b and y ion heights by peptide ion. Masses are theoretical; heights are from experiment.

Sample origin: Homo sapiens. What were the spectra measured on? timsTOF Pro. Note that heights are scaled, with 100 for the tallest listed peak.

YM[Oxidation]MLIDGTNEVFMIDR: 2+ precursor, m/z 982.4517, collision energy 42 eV
290.146 ... 28 = y2
311.106 ... 60 = b2
403.230 ... 39 = y3
442.146 ... 100 = b3
534.270 ... 32 = y4
555.231 ... 43 = b4
668.315 ... 64 = b5
681.339 ... 28 = y5
780.407 ... 23 = y6
783.342 ... 16 = b6
909.450 ... 20 = y7
941.411 ... 26 = b8
1023.493 ... 32 = y8
1124.541 ... 22 = y9
1181.562 ... 11 = y10
1296.589 ... 32 = y11
1409.673 ... 24 = y12

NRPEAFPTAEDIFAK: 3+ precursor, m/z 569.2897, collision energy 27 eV
365.218 ... 100 = y3
496.258 ... 52 = y9^2+
497.247 ... 53 = b4
568.284 ... 85 = b5
715.352 ... 50 = b6
722.372 ... 34 = y6
793.409 ... 17 = y7
894.457 ... 48 = y8
991.509 ... 28 = y9

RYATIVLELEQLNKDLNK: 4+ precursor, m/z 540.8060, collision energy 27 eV
261.156 ... 72 = y2
422.748 ... 45 = y7^2+
489.267 ... 34 = y4
492.257 ... 51 = b4
605.341 ... 100 = b5
607.841 ... 61 = y10^2+
672.362 ... 58 = y11^2+
704.409 ... 72 = b6
778.438 ... 29 = y13^2+
817.493 ... 26 = b7

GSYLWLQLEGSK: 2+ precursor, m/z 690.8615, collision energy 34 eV
291.166 ... 45 = y3
308.124 ... 100 = b3
420.209 ... 32 = y4
421.208 ... 58 = b4
533.293 ... 27 = y5
607.287 ... 43 = b5
661.352 ... 71 = y6
720.372 ... 26 = b6
774.436 ... 93 = y7
848.430 ... 25 = b7
960.515 ... 78 = y8
961.514 ... 42 = b8
1073.599 ... 58 = y9

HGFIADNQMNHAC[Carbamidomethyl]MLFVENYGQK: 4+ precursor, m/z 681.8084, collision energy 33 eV
332.193 ... 52 = y3
342.156 ... 81 = b3
442.206 ... 62 = b8^2+
455.240 ... 56 = b4
495.256 ... 57 = y4
526.277 ... 90 = b5
549.285 ... 42 = y9^2+
609.299 ... 100 = y5
633.278 ... 60 = b11^2+
641.304 ... 48 = b6
668.796 ... 56 = b12^2+
694.820 ... 49 = y11^2+
738.342 ... 48 = y6
748.812 ... 82 = b13^2+
755.347 ... 60 = b7
814.332 ... 83 = b14^2+
837.410 ... 94 = y7
870.874 ... 49 = b15^2+
883.406 ... 34 = b8
921.410 ... 21 = y15^2+
944.408 ... 48 = b16^2+
984.479 ... 83 = y8
1097.563 ... 26 = y9
1115.485 ... 31 = b19^2+
1128.489 ... 6 = b10
1228.603 ... 16 = y10

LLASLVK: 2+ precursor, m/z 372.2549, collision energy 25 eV
359.265 ... 48 = y3
385.245 ... 100 = b4
446.297 ... 74 = y4
517.334 ... 72 = y5
630.419 ... 49 = y6

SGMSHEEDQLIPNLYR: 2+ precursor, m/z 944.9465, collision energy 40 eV
338.182 ... 67 = y2
500.192 ... 70 = b5
629.235 ... 19 = b6
662.362 ... 96 = y5
775.446 ... 59 = y6
873.304 ... 48 = b8
888.530 ... 91 = y7
1016.589 ... 59 = y8
1114.447 ... 32 = b10
1131.616 ... 55 = y9
1227.531 ... 100 = b11